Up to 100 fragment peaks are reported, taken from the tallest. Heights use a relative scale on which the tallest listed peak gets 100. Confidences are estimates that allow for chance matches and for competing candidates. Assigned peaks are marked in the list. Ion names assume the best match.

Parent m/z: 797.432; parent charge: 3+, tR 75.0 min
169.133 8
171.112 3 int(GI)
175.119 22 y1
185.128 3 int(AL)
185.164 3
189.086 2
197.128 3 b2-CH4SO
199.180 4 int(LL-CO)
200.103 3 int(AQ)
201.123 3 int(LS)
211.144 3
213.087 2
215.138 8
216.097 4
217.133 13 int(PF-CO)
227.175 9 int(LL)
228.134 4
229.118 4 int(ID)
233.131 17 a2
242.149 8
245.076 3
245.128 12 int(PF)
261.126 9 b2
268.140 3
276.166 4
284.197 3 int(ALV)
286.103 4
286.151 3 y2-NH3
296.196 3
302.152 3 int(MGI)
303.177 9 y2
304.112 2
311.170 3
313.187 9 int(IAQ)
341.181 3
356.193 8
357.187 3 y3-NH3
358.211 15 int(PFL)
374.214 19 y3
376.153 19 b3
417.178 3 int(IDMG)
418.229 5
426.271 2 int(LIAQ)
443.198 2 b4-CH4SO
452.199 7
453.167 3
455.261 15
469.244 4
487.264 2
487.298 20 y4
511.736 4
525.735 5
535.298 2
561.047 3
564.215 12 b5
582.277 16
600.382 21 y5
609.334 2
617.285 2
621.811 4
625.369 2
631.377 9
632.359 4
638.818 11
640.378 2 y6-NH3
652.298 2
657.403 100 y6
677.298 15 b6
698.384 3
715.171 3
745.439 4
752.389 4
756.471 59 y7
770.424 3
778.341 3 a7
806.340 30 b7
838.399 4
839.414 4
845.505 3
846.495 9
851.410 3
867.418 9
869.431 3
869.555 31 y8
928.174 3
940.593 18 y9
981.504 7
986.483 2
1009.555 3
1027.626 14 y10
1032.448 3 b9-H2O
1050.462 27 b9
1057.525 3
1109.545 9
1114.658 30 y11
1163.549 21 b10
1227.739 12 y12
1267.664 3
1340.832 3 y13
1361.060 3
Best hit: M(+15.99)IDMGIEPFLLSSALVGLIAQR - 99%
PTMs: oxidation on M1; Theoretical neutral mass: 2389.2749 Da; Intensity explained: 70%; Bonds covered: 18 of 21; Organism: Acetivibrio thermocellus; Measured neutral mass: 2389.274 Da; Residues whose order the peaks leave open: M1-I2, M4-G5, P8-F9

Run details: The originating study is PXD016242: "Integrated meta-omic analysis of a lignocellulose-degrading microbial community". A cellulose-degrading, methane-producing microbial consortium (SEM1b) enriched from a biogas reactor was grown on spruce cellulose and sampled over its life cycle at eight time points in triplicate flasks. Metaproteomics, with metatranscriptomics and metabolomics, was used to estimate absolute protein and RNA levels and protein-to-RNA ratios per population over time. The proteins underwent trypsin digestion. How were the spectra acquired? On Q Exactive, using HCD.